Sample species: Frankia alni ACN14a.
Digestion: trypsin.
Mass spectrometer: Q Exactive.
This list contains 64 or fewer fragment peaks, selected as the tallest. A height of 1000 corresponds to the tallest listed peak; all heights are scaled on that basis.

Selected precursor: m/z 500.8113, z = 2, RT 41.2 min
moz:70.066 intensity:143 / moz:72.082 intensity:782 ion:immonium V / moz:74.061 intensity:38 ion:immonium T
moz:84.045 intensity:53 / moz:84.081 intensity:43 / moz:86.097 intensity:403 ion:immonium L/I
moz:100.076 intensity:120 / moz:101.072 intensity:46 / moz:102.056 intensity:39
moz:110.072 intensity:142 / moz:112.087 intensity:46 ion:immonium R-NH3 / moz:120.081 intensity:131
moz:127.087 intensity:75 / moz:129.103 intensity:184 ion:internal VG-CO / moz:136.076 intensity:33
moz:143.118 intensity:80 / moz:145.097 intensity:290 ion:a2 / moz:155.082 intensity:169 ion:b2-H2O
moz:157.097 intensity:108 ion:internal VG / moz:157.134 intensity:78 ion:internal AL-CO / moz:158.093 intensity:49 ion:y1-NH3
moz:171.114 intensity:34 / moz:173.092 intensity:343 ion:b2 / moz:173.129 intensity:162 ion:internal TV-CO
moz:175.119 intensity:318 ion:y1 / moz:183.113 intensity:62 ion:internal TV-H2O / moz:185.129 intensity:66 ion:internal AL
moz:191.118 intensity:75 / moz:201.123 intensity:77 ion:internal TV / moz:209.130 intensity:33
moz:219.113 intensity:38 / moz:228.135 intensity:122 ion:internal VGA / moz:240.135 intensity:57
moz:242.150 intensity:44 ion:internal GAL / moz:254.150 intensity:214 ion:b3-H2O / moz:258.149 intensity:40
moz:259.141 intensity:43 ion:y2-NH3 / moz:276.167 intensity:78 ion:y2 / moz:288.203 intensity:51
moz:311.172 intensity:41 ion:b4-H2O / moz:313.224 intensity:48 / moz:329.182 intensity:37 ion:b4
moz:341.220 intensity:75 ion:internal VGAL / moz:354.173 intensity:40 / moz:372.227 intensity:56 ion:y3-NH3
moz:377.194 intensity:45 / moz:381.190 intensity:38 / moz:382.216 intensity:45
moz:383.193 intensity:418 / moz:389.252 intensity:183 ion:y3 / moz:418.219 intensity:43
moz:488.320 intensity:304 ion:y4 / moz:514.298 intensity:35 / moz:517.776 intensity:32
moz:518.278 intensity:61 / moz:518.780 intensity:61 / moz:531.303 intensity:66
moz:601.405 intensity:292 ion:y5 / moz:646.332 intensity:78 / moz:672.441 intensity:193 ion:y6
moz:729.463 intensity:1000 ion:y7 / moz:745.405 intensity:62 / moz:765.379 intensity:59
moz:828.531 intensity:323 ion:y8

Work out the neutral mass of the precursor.
It comes to 999.608 Da, via (m/z − 1.00728) × 2.

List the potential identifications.
1. ATVGALVLTR: 99%
Probably mixed in: QGGGVVEKVDIWGR, 3+, precursor 500.60. Ions: y3 = 418.219, y4 = 531.303, y5 = 646.332, y6 = 745.405